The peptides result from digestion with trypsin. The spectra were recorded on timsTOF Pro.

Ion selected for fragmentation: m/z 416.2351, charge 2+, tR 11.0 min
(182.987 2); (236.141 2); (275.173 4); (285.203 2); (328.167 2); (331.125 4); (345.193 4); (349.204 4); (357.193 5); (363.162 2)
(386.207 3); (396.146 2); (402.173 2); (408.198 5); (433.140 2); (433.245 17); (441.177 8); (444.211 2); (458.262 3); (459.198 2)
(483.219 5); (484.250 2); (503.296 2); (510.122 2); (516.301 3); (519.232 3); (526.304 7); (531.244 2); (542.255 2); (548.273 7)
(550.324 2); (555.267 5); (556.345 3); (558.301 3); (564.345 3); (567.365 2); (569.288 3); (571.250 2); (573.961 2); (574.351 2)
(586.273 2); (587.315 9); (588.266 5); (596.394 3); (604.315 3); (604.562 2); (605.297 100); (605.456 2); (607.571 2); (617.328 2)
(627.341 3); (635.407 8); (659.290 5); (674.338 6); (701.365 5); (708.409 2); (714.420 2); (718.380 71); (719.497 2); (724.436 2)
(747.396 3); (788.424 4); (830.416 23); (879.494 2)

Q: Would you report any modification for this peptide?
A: No, none to report.

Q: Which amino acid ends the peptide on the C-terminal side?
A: Lysine, symbol K.

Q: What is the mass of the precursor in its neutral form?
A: Result 830.456 Da; calc: (m/z − 1.00728) × 2.

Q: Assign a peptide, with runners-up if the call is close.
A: {"LLGDASQK": 0.99}

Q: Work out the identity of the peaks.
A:
y6 605.297
y7 718.380
y4 433.245
y5 548.273
y6-NH3 588.266
y2 275.173
y5-NH3 531.244

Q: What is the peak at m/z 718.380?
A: m/z 718.380 is assigned as y7, that is, the last 7 residues (LGDASQK), charge 1+.

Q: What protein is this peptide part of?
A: mRNA-decapping enzyme 1A (Dcp1a, Q91YD3), residues 265 to 272.

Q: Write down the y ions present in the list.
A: y2, y4, y5, y6 and y7.